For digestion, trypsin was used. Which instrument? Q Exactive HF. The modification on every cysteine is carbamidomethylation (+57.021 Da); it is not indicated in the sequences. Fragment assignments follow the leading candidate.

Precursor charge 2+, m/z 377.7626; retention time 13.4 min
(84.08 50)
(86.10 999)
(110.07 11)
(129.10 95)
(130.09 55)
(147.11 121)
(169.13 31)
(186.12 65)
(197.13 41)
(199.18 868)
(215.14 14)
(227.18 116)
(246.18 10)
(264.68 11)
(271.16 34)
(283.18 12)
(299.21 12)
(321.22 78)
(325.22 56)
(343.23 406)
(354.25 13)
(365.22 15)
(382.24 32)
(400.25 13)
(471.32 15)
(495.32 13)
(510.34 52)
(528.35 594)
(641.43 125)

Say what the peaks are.
y1 (147.11), y2 (246.18), y3 (343.23), y4 (471.32), y5 (528.35), y5(2+) (264.68), y6 (641.43), y6(2+) (321.22), b2 (227.18), y1-H2O (129.10), y1-NH3 (130.09), y3-H2O (325.22), a2 (199.18), PV-CO internal (169.13), GK internal (186.12), PV internal (197.13), GKP internal (283.18), IGK internal (299.21), GKPV internal (382.24), imm K-NH3 (84.08), imm L/I (86.10)

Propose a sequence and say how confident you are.
LIGKPVK (high)